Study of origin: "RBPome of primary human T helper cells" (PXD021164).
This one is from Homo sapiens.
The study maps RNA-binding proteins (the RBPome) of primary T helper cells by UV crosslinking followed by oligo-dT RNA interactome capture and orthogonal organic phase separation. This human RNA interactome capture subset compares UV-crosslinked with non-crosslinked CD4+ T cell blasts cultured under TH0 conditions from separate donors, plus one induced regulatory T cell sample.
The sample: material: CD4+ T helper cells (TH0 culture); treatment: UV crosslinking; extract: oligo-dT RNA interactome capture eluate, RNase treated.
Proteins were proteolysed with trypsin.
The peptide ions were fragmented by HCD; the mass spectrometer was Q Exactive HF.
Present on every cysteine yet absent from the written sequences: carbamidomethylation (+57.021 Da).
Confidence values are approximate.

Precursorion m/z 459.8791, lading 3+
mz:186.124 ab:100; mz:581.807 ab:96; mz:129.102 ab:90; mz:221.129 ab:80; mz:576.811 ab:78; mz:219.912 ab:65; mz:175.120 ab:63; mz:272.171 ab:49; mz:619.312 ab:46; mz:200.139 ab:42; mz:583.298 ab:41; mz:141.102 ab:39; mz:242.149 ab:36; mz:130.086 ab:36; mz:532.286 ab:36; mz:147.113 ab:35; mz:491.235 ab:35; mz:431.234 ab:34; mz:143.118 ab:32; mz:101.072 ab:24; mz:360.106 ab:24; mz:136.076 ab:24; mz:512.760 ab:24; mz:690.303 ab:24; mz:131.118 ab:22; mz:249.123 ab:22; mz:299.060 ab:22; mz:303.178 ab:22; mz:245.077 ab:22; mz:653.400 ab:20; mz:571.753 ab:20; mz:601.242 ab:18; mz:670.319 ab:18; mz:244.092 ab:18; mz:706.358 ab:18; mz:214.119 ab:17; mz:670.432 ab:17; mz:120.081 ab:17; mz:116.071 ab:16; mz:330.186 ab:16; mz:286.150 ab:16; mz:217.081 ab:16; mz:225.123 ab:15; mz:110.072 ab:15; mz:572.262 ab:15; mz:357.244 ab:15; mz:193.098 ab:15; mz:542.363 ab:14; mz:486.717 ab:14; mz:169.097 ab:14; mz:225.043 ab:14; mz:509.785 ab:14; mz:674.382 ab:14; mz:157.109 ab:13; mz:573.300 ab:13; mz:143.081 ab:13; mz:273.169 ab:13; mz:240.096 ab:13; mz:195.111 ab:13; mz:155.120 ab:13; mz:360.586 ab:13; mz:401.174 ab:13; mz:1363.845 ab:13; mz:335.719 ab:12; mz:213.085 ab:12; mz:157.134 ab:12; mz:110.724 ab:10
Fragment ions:
y1 +R: 175.120
y2 +Q: 303.178
y3 +Q: 431.234
y4 +T: 532.286
y5 +S: 619.312
y6 +S: 706.358
b2 +LQ: 242.149
b5 +DED: 601.242
y1-H2O: 157.109
y2-NH3: 286.150
b2-NH3: 225.123
immonium Q: 101.072
Interpretation: LQDEDASSTQQR
Assignment confidence: very high
Molecular formula: C53H88N18O25
Theoretical neutral mass: 1376.6168 Da
Matched intensity: 19%
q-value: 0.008
Organism: Homo sapiens